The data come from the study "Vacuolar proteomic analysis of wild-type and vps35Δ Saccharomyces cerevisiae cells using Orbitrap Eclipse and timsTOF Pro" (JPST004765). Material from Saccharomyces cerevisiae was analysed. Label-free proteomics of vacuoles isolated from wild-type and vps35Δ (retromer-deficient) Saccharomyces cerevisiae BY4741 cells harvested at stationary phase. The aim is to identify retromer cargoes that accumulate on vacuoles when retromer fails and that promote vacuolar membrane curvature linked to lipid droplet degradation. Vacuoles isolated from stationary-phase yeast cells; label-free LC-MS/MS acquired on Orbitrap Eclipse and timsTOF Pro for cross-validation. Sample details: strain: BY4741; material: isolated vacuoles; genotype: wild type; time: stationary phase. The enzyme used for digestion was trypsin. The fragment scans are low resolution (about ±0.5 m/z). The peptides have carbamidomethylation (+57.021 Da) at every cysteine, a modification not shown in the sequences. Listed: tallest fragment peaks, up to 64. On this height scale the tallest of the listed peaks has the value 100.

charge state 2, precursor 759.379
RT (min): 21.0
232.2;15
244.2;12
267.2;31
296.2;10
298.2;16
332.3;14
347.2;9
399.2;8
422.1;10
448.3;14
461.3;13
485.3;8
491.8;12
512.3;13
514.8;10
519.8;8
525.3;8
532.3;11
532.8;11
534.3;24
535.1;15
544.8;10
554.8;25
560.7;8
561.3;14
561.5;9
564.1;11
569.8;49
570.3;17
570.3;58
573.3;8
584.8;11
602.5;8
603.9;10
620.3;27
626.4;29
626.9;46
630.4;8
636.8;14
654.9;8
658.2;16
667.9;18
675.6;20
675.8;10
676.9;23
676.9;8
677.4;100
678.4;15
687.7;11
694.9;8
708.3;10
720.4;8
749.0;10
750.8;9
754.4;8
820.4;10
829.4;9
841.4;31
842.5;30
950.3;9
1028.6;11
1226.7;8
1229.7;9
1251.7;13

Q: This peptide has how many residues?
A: Residue count: 13.

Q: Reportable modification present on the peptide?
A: No, none.

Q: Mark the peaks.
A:
  267.2 y2
  677.4 y6
  694.9 y12^2
  841.4 b7
  569.8 b10^2
  1251.7 b11
  678.4 y6 isotope

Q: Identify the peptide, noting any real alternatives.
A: EDPRETLPEAITF - 0.99

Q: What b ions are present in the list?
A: b7, b10 and b11.

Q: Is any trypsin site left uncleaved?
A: 1 (after R4).

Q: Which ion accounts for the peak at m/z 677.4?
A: Identity of m/z 677.4: y6 - the last 6 residues (PEAITF), charge 1+.